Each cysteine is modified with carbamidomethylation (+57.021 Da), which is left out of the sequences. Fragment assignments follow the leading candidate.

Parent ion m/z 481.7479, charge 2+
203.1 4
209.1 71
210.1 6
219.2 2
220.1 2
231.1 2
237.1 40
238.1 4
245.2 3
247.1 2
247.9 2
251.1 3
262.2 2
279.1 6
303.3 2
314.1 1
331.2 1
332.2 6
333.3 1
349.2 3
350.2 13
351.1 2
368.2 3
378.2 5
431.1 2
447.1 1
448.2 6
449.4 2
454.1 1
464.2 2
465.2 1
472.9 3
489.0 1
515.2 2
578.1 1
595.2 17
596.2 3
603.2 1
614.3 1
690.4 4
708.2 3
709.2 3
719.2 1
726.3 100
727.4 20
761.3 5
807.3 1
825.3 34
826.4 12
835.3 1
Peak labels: 726.3 -> y6, 209.1 -> a2, 237.1 -> b2, 825.3 -> y7, 727.4 -> y6 iso1, 595.2 -> y5, 350.2 -> b3-H2O, 826.4 -> y7 iso1, 448.2 -> y4, 332.2 -> y3-NH3, 472.9 -> precursor-H2O^2, 349.2 -> y3, 368.2 -> b3, 245.2 -> y2-NH3, 219.2 -> b2-H2O, 351.1 -> b3-H2O iso1, 515.2 -> b4, 431.1 -> y4-NH3, 449.4 -> y4 iso1
Rank 1: HVMFVSSR (99%)
Modified residues: none
Elemental formula: C42H67N13O11S
Bond coverage: 5 of 7
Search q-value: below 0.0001
Protein: Anthranilate phosphoribosyltransferase (trpD, P03947)
Species: Bacillus subtilis

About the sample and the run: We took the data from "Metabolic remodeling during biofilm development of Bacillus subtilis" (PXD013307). This one is from Bacillus subtilis subsp. subtilis NCIB 3610 = ATCC 6051 = DSM 10. Experimental condition: strain: NCIB 3610; material: pellicle biofilm cells; time: 32 h. The digestion used trypsin. Method used for fragmentation: HCD. Fragment m/z values are accurate only to about 0.5.